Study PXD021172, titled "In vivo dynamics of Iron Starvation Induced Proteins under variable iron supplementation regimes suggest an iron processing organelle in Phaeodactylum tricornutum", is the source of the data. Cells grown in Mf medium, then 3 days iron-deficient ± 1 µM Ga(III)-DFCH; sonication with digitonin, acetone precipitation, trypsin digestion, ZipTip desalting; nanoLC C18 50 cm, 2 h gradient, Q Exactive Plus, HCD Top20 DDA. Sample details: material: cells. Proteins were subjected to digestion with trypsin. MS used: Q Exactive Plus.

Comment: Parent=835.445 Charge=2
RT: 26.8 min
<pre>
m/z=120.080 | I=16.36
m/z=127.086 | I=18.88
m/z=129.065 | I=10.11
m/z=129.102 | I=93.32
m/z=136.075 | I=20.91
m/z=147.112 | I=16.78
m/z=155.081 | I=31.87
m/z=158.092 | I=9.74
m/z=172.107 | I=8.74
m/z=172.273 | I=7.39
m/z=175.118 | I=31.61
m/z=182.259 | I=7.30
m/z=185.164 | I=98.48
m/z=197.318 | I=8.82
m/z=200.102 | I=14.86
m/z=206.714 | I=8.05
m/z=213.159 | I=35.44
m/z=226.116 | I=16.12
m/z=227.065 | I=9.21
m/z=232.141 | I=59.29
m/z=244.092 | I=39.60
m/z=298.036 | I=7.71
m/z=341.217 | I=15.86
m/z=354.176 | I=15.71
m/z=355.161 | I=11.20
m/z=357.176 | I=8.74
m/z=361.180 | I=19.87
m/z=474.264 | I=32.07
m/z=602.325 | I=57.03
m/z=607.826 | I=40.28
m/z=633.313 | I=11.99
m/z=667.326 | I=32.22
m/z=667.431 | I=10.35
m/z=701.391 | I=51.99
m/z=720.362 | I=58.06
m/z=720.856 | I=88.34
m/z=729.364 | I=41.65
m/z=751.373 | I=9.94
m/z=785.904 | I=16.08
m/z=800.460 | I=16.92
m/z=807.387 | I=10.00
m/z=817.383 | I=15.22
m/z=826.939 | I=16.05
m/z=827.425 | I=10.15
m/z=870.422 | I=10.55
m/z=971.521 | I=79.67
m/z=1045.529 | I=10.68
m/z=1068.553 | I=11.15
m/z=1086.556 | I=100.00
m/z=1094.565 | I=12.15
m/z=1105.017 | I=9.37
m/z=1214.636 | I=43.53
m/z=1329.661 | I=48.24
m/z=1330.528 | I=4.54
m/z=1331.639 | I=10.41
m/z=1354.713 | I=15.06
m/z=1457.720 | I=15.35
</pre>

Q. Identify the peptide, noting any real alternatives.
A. VIQDKDGNVVQLEGR, probability 99%

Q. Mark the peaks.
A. y10 at 1086.556, a2 at 185.164, y13-NH3²⁺ at 720.856, y9 at 971.521, y2 at 232.141, y13-H2O²⁺ at 720.362, y5 at 602.325, y6 at 701.391, y12 at 1329.661, y11 at 1214.636, y13²⁺ at 729.364, y11²⁺ at 607.826, internal QD at 244.092, b2 at 213.159, y4 at 474.264, y1 at 175.118, y3 at 361.180, y7 at 800.460, y14²⁺ at 785.904, p-NH3²⁺ at 826.939, b3 at 341.217, y13 at 1457.720, b10 at 1068.553, b8 at 870.422, y1-NH3 at 158.092, internal IQD at 357.176

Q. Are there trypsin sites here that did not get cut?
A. 1, C-terminal to K5.